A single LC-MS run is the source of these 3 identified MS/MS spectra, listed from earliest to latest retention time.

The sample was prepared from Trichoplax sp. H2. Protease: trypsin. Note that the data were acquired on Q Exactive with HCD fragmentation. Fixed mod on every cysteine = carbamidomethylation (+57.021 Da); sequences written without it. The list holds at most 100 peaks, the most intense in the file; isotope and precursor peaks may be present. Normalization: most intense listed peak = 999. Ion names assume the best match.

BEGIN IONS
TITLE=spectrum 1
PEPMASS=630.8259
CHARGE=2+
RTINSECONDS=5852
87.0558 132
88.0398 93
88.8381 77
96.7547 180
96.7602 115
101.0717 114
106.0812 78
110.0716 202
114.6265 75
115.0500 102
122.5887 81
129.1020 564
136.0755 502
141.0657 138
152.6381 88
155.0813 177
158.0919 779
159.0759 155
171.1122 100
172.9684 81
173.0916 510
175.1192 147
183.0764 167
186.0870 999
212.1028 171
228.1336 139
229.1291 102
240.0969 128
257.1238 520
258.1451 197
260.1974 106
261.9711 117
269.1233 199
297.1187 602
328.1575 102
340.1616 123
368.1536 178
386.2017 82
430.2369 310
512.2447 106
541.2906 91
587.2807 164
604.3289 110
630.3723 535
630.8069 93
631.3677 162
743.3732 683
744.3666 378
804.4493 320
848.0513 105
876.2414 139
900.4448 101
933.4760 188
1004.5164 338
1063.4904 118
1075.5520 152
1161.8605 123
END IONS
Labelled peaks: 260.1974 is y2 +LK, 604.3289 is y5 +SQE, 804.4493 is y7 +TV, 933.4760 is y8 +E, 1004.5164 is y9 +A, 1075.5520 is y10 +A, 186.0870 is b2 +NA, 257.1238 is b3 +A, 328.1575 is b4 +A, 744.3666 is b8, 129.1020 is y1-H2O, 240.0969 is b3-NH3, 87.0558 is a1, 158.0919 is a2, 229.1291 is a3, 101.0717 is Imm-Q
Best hit: NAAAETVSQELK
Reliability: 0.99
PTMs: none | Molecular formula: C52H89N15O21 | Error: +1.2 ppm | Protein: Probable ATP-dependent RNA helicase DDX52 (TRIADDRAFT_33010, B3SC12)

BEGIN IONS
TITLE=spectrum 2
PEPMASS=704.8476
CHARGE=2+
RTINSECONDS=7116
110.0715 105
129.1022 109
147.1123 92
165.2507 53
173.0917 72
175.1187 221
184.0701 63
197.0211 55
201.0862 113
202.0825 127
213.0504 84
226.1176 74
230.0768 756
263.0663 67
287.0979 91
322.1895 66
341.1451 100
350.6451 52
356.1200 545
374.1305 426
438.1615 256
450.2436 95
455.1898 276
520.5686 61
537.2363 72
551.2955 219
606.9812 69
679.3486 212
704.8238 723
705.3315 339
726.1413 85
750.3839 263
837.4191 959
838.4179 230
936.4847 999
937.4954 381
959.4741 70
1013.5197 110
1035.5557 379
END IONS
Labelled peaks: 175.1187 is y1 +R, 322.1895 is y2 +F, 450.2436 is y4 +GA, 551.2955 is y5 +T, 679.3486 is y6 +Q, 750.3839 is y7 +A, 837.4191 is y8 +S, 936.4847 is y9 +V, 1035.5557 is y10 +V, 230.0768 is b2 +ND, 287.0979 is b3 +G, 374.1305 is b4 +S, 213.0504 is b2-NH3, 356.1200 is b4-H2O, 455.1898 is b5-H2O, 202.0825 is a2, 838.4179 is y8 isotope, 937.4954 is y9 isotope
Best hit: NDGSVVSAQTGAFR
Reliability: 0.99
PTMs: none | Molecular formula: C58H93N19O22 | Error: +4.5 ppm | Protein: Phosphatidylinositol-3-phosphatase SAC1 (TRIADDRAFT_24656, B3RV87)

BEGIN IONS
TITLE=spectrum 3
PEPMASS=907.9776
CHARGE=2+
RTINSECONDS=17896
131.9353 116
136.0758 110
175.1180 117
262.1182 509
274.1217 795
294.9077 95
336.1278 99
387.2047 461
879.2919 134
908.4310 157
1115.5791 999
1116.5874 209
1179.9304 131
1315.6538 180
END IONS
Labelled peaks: 175.1180 is y1 +R, 1115.5791 is y10, 1315.6538 is y12 +AE, 274.1217 is b2 +LC, 387.2047 is b3 +I, 1116.5874 is y10 isotope
Best hit: LCILAEPGVFSPNIER
Reliability: 0.90
PTMs: only the fixed ones | Molecular formula: C81H131N21O24S | Error: +0.5 ppm | Protein: AB hydrolase-1 domain-containing protein (TRIADDRAFT_64295, B3S950)